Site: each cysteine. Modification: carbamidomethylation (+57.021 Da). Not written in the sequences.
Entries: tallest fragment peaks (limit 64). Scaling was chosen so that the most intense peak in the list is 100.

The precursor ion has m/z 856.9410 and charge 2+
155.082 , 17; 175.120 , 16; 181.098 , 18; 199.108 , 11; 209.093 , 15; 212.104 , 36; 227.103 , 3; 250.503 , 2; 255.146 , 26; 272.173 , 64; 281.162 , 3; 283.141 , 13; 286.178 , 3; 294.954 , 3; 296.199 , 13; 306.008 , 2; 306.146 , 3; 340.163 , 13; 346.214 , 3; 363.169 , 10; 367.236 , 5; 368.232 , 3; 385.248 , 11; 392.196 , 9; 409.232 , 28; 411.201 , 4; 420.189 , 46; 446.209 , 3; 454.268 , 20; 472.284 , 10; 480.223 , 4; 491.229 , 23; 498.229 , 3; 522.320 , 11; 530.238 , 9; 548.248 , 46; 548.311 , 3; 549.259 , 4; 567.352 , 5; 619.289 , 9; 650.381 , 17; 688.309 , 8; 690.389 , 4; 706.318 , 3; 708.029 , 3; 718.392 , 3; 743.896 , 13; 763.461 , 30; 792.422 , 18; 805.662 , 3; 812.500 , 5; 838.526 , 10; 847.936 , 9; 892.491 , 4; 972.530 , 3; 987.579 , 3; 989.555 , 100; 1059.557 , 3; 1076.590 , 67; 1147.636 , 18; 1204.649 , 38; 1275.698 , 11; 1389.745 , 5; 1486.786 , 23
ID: EPPGGAGASPELQLHPR
Confidence in the match: 0.99
Modifications: none
Error: +1.9 ppm
Bonds covered: 14 of 16
Protein: Neuropeptide B (NPB, Q8NG41)
Taxon: Homo sapiens
Assigned peaks:
int PG: 155.082
y1: 175.120
a2: 199.108
b2-H2O: 209.093
int PGG: 212.104
b2: 227.103
y2-NH3: 255.146
y2: 272.173
int PGGA: 283.141
b3-H2O: 306.146
int PGGAG: 340.163
b4-H2O: 363.169
y3: 409.232
int PGGAGA: 411.201
b5-H2O: 420.189
b6-H2O: 491.229
y4: 522.320
b7-H2O: 548.248
b8-H2O: 619.289
y5: 650.381
b9-H2O: 706.318
int PELQLH: 718.392
y15^2: 743.896
y6: 763.461
y16^2: 792.422
precursor-H2O^2: 847.936
y8-NH3: 972.530
y8: 989.555
y9-NH3: 1059.557
y9: 1076.590
y10: 1147.636
y11: 1204.649
y12: 1275.698
y14: 1389.745
y15: 1486.786

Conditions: Material from Homo sapiens was analysed. Frag. method: HCD.